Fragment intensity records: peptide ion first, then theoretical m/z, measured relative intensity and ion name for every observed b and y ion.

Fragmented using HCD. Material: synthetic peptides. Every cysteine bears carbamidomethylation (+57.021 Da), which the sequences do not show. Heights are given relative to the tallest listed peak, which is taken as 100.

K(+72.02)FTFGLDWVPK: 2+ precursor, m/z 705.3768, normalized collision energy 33
147.113|49 = y1
244.166|100 = y2
348.192|22 = b2
449.239|34 = b3
529.313|12 = y4
814.446|14 = y7
1062.562|27 = y9

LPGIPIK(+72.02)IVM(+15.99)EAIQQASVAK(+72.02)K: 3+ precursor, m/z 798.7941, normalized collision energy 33
147.113|33 = y1
211.144|16 = b2
268.166|56 = b3
347.229|73 = y2
381.250|56 = b4
396.255|32 = b7++
402.235|3 = y7++
418.266|88 = y3
452.797|24 = b8++
466.264|4 = y8++
478.302|11 = b5
502.331|39 = b9++
517.334|32 = y4
522.806|3 = y9++
575.849|49 = b10++
591.386|27 = b6
604.366|81 = y5
640.370|37 = b11++
675.404|94 = y6
675.889|11 = b12++
791.503|71 = b7
803.462|82 = y7
860.489|3 = b15++
896.008|5 = b16++
904.587|92 = b8
931.521|86 = y8
939.524|3 = b17++
1003.655|100 = b9
1044.605|54 = y9
1115.642|20 = y10
1150.690|18 = b10
1244.684|16 = y11
1279.733|19 = b11
1350.770|41 = b12
1391.720|8 = y12
1463.854|13 = b13

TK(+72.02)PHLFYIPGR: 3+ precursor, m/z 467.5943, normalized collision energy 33
165.100|10 = y3++
175.119|40 = y1
232.140|15 = y2
268.645|7 = b4++
302.171|18 = b2
325.187|8 = b5++
329.193|100 = y3
398.721|3 = b6++
399.224|5 = b3
442.277|23 = y4
501.780|21 = y8++
536.283|25 = b4
550.306|6 = y9++
605.341|42 = y5
649.367|11 = b5
650.364|7 = y10++
752.409|65 = y6
796.435|10 = b6
865.493|48 = y7
959.499|5 = b7
1002.552|5 = y8

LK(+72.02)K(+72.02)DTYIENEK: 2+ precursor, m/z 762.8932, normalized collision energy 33
147.113|23 = y1
276.155|9 = y2
314.207|61 = b2
390.198|32 = y3
514.324|15 = b3
519.241|41 = y4
606.293|6 = y9++
632.325|23 = y5
706.351|19 = y10++
795.388|17 = y6
893.461|5 = b6
896.436|27 = y7
1011.463|67 = y8
1211.579|100 = y9
1411.695|7 = y10

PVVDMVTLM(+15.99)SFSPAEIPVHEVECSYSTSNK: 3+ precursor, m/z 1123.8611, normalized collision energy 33
147.113|41 = y1
197.128|73 = b2
296.197|32 = b3
348.188|26 = y3
411.224|100 = b4
536.267|20 = y5
542.264|22 = b5
641.333|17 = b6
742.380|22 = b7

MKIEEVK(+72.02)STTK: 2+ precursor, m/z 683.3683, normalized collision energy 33
147.113|15 = y1
248.160|8 = y2
260.143|42 = b2
349.208|7 = y3
373.227|36 = b3
436.240|25 = y4
502.269|3 = b4
617.848|26 = y10++
631.312|4 = b5
636.356|28 = y5
730.380|4 = b6
735.425|21 = y6
864.467|32 = y7
930.496|3 = b7
993.510|92 = y8
1106.594|100 = y9
1234.689|10 = y10

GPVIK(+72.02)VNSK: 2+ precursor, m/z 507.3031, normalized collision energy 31
147.113|15 = y1
155.081|100 = b2
234.145|7 = y2
254.150|57 = b3
324.190|2 = y5++
348.188|26 = y3
367.234|8 = b4
380.732|4 = y6++
430.266|1 = y7++
447.256|31 = y4
478.792|15 = y8++
567.350|4 = b5
647.372|54 = y5
666.419|1 = b6
760.456|79 = y6
780.461|1 = b7
859.525|35 = y7

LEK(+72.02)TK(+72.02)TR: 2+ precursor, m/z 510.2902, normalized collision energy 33
175.119|9 = y1
243.134|16 = b2
276.167|15 = y2
289.169|1 = y4++
389.227|16 = y5++
443.250|7 = b3
453.748|2 = y6++
476.283|24 = y3
544.298|1 = b4
577.330|79 = y4
777.446|100 = y5
906.489|43 = y6

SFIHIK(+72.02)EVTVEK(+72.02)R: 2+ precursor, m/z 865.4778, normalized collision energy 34
175.119|27 = y1
235.108|15 = b2
375.235|20 = y2
485.251|53 = b4
504.278|7 = y3
598.335|16 = b5
603.346|6 = y4
691.886|48 = y10++
704.394|13 = y5
748.428|6 = y11++
798.451|9 = b6
803.462|20 = y6
927.493|5 = b7
932.505|33 = y7
1026.562|5 = b8
1132.621|100 = y8
1245.705|63 = y9
1382.764|29 = y10

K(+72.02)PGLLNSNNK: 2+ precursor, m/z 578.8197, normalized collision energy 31
147.113|100 = y1
261.156|84 = y2
298.176|65 = b2
355.198|36 = b3
391.724|7 = b7++
462.231|14 = y4
468.282|19 = b4
478.762|98 = y9++
576.274|29 = y5
581.366|13 = b5
689.358|40 = y6
695.409|9 = b6
782.441|8 = b7
802.442|7 = y7
859.463|75 = y8
956.516|98 = y9

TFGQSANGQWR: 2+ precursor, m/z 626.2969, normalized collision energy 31
175.119|16 = y1
249.123|38 = b2
306.145|12 = b3
330.664|1 = y5++
361.198|13 = y2
366.183|1 = y6++
409.699|1 = y7++
434.203|3 = b4
473.728|2 = y8++
489.257|7 = y3
502.239|1 = y9++
521.235|2 = b5
546.278|20 = y4
575.773|1 = y10++
592.273|1 = b6
660.321|23 = y5
731.358|33 = y6
818.390|75 = y7
946.449|13 = y8
1003.470|100 = y9
1150.539|3 = y10

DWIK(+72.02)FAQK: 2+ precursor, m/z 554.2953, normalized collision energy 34
147.113|31 = y1
247.142|6 = y4++
275.171|20 = y2
302.114|96 = b2
308.160|3 = b4++
346.208|35 = y3
403.742|4 = y6++
415.198|6 = b3
493.277|52 = y4
615.314|2 = b4
693.393|100 = y5
806.477|89 = y6